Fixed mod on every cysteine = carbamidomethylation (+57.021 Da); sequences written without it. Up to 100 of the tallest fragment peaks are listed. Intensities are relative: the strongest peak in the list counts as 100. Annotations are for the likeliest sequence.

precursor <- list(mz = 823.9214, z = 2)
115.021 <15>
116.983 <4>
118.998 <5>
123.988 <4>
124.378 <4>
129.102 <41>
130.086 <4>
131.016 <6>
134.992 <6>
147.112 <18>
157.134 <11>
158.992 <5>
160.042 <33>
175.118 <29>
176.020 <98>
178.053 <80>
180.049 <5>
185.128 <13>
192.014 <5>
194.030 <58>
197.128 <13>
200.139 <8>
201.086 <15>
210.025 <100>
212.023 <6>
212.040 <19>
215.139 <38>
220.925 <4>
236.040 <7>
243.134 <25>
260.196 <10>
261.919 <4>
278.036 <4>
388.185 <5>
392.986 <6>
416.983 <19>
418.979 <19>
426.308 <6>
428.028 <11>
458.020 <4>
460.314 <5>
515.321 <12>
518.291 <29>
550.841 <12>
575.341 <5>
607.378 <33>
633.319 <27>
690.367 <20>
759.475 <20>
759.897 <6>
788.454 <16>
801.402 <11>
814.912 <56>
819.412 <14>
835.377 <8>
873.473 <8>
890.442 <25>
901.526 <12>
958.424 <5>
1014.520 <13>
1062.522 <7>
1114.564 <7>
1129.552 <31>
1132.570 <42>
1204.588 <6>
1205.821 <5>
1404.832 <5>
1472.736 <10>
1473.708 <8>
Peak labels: {"175.118": "y1", "215.139": "a2", "243.134": "b2", "388.185": "y3-17", "518.291": "y4", "633.319": "y5", "814.912": "parent-18(2+)", "835.377": "y7", "1014.520": "b9", "1129.552": "b10", "1472.736": "b13"}
Proposed sequence: ELVSRQVSDDLTER, strong, 90%
Modifications: none
Elemental formula: C67H115N21O27
Error: +0.7 ppm
Backbone bonds with an ion: 5 of 13
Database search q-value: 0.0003

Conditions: Organisms in this study: Homo sapiens and Mus musculus. Protein digestion was performed with trypsin. Mass spectrometer used: Q Exactive.